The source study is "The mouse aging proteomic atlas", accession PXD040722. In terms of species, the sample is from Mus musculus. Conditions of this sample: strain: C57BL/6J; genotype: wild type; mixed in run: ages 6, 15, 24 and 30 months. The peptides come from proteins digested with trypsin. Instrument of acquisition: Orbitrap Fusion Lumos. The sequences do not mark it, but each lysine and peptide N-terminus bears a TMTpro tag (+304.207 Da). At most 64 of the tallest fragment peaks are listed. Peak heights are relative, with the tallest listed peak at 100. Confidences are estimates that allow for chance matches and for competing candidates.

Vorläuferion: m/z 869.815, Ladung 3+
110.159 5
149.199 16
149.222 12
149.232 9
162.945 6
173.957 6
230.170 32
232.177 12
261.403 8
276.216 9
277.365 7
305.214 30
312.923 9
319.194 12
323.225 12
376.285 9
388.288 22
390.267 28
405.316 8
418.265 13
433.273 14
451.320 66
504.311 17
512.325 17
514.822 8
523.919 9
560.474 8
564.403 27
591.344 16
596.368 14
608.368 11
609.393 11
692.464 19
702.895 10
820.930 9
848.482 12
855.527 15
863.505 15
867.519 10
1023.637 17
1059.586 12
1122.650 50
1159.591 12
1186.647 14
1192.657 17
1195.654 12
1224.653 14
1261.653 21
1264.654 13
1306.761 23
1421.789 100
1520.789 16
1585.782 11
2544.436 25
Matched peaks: 305.214 = whole tag | 433.273 = b2 | 451.320 = y1 | 504.311 = b3 | 512.325 = b5 2+ | 564.403 = y2 | 591.344 = b4 | 596.368 = b7 2+ | 692.464 = y3 | 848.482 = parent-CH4SO 3+ | 855.527 = y4 | 1023.637 = b5 | 1122.650 = y7-CH4SO | 1186.647 = y7 | 1306.761 = b8 | 1421.789 = b9 | 1520.789 = y11-CH4SO
Potential peptides:
1. GAASKPADDPSM[+15.9949]YQLK (99%)
Elemental formula: C96[13C]21H190N22[15N]6O35S
Monoisotopic mass: 2606.4196 Da
Backbone bonds with an ion: 11 of 15
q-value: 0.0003
Protein's organism: Mus musculus
Neutral mass: 2606.423 Da